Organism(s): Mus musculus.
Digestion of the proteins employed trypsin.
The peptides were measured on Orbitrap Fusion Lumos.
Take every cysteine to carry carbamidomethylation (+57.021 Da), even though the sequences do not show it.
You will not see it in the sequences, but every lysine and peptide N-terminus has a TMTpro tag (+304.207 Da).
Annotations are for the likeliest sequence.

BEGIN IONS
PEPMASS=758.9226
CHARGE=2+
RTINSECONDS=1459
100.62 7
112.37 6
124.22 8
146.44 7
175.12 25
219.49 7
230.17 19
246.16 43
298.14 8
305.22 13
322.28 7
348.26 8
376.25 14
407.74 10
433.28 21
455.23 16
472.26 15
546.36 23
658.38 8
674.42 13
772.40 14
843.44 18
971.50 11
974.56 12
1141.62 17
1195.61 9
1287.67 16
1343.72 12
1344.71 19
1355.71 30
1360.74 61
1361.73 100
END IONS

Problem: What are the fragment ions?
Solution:
175.12 → y1
246.16 → y2
298.14 → int. APE
305.22 → intact tag
348.26 → a1
376.25 → b1
433.28 → b2
455.23 → y4-NH3
472.26 → y4
546.36 → b3
674.42 → b4
772.40 → y8
843.44 → y9
971.50 → y10
974.56 → b8
1141.62 → y12

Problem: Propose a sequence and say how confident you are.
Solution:
1. AGLQASAAAPEAR [90%]

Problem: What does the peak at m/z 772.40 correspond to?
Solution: Assignment for m/z 772.40: y8, i.e. the last 8 residues (SAAAPEAR), charge 1+.

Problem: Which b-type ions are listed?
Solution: b1, b2, b3, b4 and b8.

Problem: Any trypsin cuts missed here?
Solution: No site was missed.